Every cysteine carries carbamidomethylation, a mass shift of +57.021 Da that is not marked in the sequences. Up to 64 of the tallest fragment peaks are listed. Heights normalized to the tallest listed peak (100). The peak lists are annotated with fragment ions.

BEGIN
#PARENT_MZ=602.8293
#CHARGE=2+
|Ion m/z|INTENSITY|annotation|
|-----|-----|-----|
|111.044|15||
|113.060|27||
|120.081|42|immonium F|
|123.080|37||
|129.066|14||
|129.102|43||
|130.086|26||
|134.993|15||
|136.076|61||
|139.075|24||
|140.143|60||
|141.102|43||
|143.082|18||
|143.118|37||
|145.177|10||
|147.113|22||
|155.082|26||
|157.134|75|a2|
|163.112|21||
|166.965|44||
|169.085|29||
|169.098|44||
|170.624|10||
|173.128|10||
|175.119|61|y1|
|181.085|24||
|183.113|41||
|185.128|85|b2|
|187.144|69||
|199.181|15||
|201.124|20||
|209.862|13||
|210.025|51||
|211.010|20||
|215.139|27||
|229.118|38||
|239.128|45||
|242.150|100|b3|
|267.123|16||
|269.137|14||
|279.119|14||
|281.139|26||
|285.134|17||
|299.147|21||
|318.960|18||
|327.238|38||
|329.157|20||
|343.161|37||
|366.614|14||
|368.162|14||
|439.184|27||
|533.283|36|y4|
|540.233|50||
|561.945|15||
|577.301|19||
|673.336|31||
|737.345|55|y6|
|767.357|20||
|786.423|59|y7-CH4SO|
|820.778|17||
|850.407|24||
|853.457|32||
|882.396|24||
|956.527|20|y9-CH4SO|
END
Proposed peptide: LAGLLGM[Oxidation]PFNR
Match probability: 99%
Monoisotopic mass: 1203.6434 Da
Error: +0.5 ppm
Share of listed intensity explained: 26%
Bonds covered: 5 of 10
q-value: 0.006
Neutral mass: 1203.644 Da
Order not shown by the fragments: L1-A2, G6-M7, P8-N10

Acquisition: Source organism: Synechococcus elongatus PCC 7942 = FACHB-805. Recorded for this sample: strain: PCC 7942; material: cells; genotype: sucrose export strain (CscB-SPS); extract: streptavidin-enriched biotinylated proteins; comparison: ManS-APEX2 bait versus parent strain without fusion. The protease used was trypsin. MS/MS acquired on Q Exactive. These are deconvoluted peaks, so an ion of higher charge, the precursor included, can appear at its 1+ m/z.